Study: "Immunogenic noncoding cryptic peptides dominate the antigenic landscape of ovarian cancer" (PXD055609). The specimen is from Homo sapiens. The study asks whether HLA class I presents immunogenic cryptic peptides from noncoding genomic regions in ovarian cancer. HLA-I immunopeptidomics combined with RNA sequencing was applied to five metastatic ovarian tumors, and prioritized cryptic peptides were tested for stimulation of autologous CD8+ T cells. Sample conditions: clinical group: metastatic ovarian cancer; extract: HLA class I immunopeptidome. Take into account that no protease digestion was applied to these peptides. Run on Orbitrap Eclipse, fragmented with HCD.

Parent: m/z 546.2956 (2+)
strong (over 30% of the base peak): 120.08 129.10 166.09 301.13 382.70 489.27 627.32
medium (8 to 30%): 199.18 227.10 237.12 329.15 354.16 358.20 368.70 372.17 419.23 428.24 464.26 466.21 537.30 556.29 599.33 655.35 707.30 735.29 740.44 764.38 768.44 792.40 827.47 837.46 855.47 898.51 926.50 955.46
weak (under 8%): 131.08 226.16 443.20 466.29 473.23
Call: RPLSGSGISAF
Posterior probability: 0.90
Other candidates: -
Mods: none
Chemical formula: C48H78N14O15
Calculated mass: 1090.5771 Da
Cleavages seen: 4 of 10
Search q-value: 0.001
Fragment ions: Imm-F at 120.08 | y1 at 166.09 | y2 at 237.12 | y4-H2O at 419.23 | b9++ at 428.24 | b7 at 655.35 | a8 at 740.44 | b8 at 768.44 | a9 at 827.47 | b9-H2O at 837.46 | b9 at 855.47 | a10 at 898.51 | b10 at 926.50
Another precursor seems to contribute: HYAALAHYF (2+), giving b2 at 301.13 | y2 at 329.15 | b3 at 372.17 | b4 at 443.20 | y3 at 466.21 | b5 at 556.29 | b6 at 627.32 | b7 at 764.38 | y7 at 792.40 | y8 at 955.46